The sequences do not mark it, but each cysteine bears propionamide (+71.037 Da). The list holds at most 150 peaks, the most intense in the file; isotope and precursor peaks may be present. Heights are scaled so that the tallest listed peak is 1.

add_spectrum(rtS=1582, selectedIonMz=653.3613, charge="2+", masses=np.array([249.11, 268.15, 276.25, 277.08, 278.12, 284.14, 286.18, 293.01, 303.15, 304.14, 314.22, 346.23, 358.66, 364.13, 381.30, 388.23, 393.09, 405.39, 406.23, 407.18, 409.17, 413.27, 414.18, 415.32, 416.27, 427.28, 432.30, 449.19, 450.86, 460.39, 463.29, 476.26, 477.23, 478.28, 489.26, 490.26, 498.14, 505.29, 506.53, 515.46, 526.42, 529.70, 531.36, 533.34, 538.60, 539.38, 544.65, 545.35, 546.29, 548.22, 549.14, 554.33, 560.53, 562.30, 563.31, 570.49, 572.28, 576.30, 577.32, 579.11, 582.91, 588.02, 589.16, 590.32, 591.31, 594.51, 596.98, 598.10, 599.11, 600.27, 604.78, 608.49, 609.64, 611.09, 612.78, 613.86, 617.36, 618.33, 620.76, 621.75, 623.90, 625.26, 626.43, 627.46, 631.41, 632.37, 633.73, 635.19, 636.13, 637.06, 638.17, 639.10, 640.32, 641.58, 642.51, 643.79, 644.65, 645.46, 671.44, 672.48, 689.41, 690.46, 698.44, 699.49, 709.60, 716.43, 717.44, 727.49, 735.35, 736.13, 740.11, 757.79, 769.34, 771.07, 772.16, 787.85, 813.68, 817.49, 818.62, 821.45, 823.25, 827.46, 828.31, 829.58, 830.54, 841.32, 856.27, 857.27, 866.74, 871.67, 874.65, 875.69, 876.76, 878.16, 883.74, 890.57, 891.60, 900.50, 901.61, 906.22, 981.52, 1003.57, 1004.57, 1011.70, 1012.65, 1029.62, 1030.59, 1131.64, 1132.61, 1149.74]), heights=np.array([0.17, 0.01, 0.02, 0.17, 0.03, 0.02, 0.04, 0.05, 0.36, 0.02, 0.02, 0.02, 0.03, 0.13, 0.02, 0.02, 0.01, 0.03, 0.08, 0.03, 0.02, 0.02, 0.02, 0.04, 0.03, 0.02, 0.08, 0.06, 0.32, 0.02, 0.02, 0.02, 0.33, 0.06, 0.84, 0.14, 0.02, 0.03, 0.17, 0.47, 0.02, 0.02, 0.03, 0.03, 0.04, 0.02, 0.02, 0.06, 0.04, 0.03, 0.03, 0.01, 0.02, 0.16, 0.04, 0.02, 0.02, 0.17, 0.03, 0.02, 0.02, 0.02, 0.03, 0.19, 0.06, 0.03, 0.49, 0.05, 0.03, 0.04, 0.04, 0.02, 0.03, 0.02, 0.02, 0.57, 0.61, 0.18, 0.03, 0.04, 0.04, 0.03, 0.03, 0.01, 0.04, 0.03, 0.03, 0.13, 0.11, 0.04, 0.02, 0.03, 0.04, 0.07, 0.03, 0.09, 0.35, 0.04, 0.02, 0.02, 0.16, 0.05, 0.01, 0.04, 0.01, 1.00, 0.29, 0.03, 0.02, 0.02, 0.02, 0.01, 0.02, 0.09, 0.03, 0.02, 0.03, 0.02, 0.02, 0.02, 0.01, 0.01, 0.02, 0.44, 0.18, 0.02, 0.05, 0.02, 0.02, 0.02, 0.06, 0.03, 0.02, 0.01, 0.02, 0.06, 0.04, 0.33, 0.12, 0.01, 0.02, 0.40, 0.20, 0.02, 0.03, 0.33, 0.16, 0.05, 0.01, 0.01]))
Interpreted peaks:
| m/z | ion |
|---|---|
| 303.15 | y2 +QR |
| 432.30 | y3 +E |
| 489.26 | y4 +G |
| 617.36 | y5 +K |
| 716.43 | y6 +V |
| 829.58 | y7 +I |
| 900.50 | y8 +A |
| 450.86 | y8 2+ |
| 1029.62 | y9 +E |
| 515.46 | y9 2+ |
| 596.98 | y10 2+ +Y |
| 277.08 | b2 +IY |
| 406.23 | b3 +E |
| 477.23 | b4 +A |
| 590.32 | b5 +I |
| 689.41 | b6 +V |
| 817.49 | b7 +K |
| 1003.57 | b9 +GE |
| 1131.64 | b10 +Q |
| 286.18 | y2-NH3 |
| 506.53 | y9-H2O 2+ |
| 572.28 | b5-H2O |
| 249.11 | a2 |
| 562.30 | a5 |
| 644.65 | precursor-H2O 2+ |
| 407.18 | b3 M+1 |
| 478.28 | b4 M+1 |
| 490.26 | y4 M+1 |
| 591.31 | b5 M+1 |
| 618.33 | y5 M+1 |
| 690.46 | b6 M+1 |
| 717.44 | y6 M+1 |
| 830.54 | y7 M+1 |
| 901.61 | y8 M+1 |
| 1004.57 | b9 M+1 |
| 1030.59 | y9 M+1 |
| 1132.61 | b10 M+1 |
Peptide call: IYEAIVKGEQR (confidence 99%)
Formula: C58H96N16O18
Error: -0.6 ppm
Order not fixed by the main ion series: none

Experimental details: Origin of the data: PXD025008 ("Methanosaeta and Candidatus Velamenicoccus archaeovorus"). Recorded for this sample: run type: fraction series; organism: Methanosaeta and Candidatus Velamenicoccus archaeovorus (enrichment culture); material: cells; medium: methanogenic medium with limonene as carbon source; fraction: gel slice 02. Proteolysis: trypsin. The spectra come from LTQ Orbitrap Velos, and fragmentation was by CID. Expect fragment mass errors of up to 0.5 m/z.